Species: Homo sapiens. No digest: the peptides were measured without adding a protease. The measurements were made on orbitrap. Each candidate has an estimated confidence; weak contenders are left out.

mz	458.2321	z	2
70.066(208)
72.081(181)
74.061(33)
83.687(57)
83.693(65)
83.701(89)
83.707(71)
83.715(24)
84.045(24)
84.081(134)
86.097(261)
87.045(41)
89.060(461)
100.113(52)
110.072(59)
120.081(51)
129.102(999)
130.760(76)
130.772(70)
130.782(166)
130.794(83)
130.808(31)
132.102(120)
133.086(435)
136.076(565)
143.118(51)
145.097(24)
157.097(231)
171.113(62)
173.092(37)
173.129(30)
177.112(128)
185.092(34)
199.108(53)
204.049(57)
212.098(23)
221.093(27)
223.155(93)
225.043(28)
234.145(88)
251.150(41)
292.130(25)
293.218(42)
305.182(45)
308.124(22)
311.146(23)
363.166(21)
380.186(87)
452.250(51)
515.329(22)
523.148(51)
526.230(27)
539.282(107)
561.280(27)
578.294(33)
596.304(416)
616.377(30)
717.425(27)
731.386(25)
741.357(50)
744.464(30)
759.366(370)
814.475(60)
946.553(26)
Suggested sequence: GVYGSFASK, 0.99
Molecular formula: C42H62N10O13 | Mass error: -0.1 ppm
Assignments:
mz,ion
234.145,y2
305.182,y3
452.250,y4
539.282,y5
596.304,y6
759.366,y7
380.186,y7²⁺
157.097,b2
578.294,y6-H2O
741.357,y7-H2O
129.102,a2
221.093,internal-YG
292.130,internal-GSF
308.124,internal-YGS
363.166,internal-GSFA
72.081,immonium V
84.081,immonium K-NH3
120.081,immonium F
136.076,immonium Y